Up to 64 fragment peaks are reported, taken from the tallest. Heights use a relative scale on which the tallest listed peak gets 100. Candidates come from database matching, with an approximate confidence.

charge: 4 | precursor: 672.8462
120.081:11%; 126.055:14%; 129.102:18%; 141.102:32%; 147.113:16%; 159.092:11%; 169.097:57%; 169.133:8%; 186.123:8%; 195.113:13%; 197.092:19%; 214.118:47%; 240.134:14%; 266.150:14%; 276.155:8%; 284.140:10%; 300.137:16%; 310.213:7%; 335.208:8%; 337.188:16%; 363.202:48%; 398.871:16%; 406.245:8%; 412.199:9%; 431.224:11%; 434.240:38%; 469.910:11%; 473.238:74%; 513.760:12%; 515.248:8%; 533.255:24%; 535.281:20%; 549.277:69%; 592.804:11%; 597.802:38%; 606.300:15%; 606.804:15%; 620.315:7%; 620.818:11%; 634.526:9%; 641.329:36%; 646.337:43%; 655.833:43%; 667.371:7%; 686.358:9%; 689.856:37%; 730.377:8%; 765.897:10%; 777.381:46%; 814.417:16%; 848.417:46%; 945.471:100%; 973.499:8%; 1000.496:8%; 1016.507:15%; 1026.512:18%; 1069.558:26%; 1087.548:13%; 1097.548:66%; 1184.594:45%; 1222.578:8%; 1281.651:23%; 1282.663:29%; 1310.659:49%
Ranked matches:
  VNPWQVRGGSTGAPPPAAPAMIEQEK, secure, 99%
Molecular formula: C118H186N34O36S | Monoisotopic mass: 2687.3490 Da | Mass error: +2.5 ppm | Bonds covered: 14 of 25 | Neutral mass: 2687.356 Da
Peak identities: y1-18 (129.102), int. AP-28 (141.102), y1 (147.113), immonium W (159.092), int. AP (169.097), a2 (186.123), int. PP (195.113), b2-17 (197.092), b2 (214.118), int. PAA (240.134), int. APP (266.150), y2 (276.155), int. PW (284.140), int. PAM (300.137), int. PPAA (337.188), int. APPP (363.202), int. PWQ (412.199), int. PPPAA (434.240), y8^2+ (473.238), y4-18 (515.248), y4 (533.255), y11^2+ (592.804), b12^2+ (620.315), b12^2+ isotope (620.818), y12^2+ (641.329), y5 (646.337), b13^2+ (655.833), int. PWQVR (667.371), y13^2+ (689.856), y6 (777.381), y7 (848.417), y8 (945.471), y9 (1016.507), b22-18^2+ (1069.558), y10 (1087.548), y11 (1184.594), y12 (1281.651), a13 (1282.663), b13 (1310.659)

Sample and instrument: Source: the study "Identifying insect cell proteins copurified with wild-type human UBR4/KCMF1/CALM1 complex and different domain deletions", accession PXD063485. The analysed material came from Trichoplusia ni. Experimental condition: strain: High Five cells; material: purified recombinant human UBR4/KCMF1/CALM1 complex with copurified insect proteins; extract: HisTrap affinity and size-exclusion purification. Proteins were subjected to digestion with trypsin. Instrument: Orbitrap Exploris 480 (fragmentation by HCD).